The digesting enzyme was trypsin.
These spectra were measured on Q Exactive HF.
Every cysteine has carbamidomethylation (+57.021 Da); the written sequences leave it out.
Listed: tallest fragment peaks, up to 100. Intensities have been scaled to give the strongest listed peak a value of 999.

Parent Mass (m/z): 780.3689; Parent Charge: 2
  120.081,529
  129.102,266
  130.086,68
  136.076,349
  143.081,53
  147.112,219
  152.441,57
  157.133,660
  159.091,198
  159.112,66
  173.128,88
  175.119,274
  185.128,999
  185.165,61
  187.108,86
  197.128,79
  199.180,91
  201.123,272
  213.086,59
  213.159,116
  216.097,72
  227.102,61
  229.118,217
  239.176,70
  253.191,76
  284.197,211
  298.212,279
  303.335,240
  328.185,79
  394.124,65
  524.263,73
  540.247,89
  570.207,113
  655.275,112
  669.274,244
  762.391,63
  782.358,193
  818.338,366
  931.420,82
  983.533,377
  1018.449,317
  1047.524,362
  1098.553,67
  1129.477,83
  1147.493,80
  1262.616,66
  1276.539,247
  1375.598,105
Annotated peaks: 120.081 (immonium F), 129.102 (y1-H2O), 130.086 (y1-NH3), 136.076 (immonium Y), 147.112 (y1), 157.133 (a2), 173.128 (int SI-CO), 185.128 (b2), 185.165 (int LV-CO), 201.123 (int SI), 213.159 (int LV), 229.118 (int VE), 284.197 (b3), 394.124 (int YDD), 540.247 (y4), 655.275 (y5), 818.338 (y6), 931.420 (y7), 1018.449 (y8), 1129.477 (y9-H2O), 1147.493 (y9), 1276.539 (y10), 1375.598 (y11)
Assignment: ALVEESIYDDFMK (prob. 99%)
Formula: C70H106N14O24S | Precursor error: +0.5 ppm | Explained intensity: 62% | Precursor neutral mass: 1558.723 Da | Residues whose order the peaks leave open: A1-L2, D10-M12